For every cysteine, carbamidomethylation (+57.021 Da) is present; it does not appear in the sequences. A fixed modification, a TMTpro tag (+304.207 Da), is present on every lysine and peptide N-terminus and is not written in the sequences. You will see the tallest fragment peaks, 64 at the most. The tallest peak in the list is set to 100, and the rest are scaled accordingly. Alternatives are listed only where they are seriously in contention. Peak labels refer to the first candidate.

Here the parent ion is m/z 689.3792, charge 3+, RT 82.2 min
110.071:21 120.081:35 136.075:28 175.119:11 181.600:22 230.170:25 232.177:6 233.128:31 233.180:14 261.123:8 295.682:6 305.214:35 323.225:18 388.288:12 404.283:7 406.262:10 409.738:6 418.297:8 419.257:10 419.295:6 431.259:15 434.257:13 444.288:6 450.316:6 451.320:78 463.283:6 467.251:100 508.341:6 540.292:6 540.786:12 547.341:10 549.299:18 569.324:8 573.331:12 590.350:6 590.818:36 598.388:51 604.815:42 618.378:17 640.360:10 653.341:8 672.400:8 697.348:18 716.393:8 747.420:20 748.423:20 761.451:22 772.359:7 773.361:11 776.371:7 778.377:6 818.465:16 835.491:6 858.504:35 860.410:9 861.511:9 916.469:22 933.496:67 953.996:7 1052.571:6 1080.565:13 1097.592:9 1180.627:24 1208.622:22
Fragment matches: y1 +K 451.320, y2 +F 598.388, y3 +Y 761.451, y4 +P 858.504, b2^2+ +RE 295.682, b4 +VE 818.465, b4^2+ 409.738, b5 +D 933.496, b5^2+ 467.251, b6 +F 1080.565, b6^2+ 540.786, b7 +Q 1208.622, b7^2+ 604.815, b8^2+ +P 653.341, b2-NH3 573.331, b3-NH3 672.400, b5-NH3 916.469, a6 1052.571, a7 1180.627, internal-PY-CO 233.128, internal-PY 261.123, immonium F 120.081, immonium Y 136.075, whole tag 305.214
Rank 1: REVEDFQPYFK
Chance of being right: 99%
Runners-up: none
Formula: C84[13C]14H146N18[15N]4O26
Theoretical neutral mass: 2065.1130 Da
Intensity explained: 59%
Cleavages seen: 8 of 10
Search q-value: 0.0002
Protein: Peroxiredoxin-like 2A (Prxl2a, Q9CYH2)
Residues: 108-118
Species: Mus musculus

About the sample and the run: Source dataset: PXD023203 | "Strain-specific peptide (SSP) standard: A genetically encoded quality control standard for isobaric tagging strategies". The sample analysed here came from Mus musculus. Experimental condition: material: liver; mixed channels: liver from 8 mouse strains (129S1/SvImJ, A/J, C57BL/6J, CAST/EiJ, NOD/ShiLtJ, NZO/HlLtJ, PWK/PhJ, WSB/EiJ). For digestion, trypsin was used. Mass spectrometer Orbitrap Eclipse, fragmentation HCD.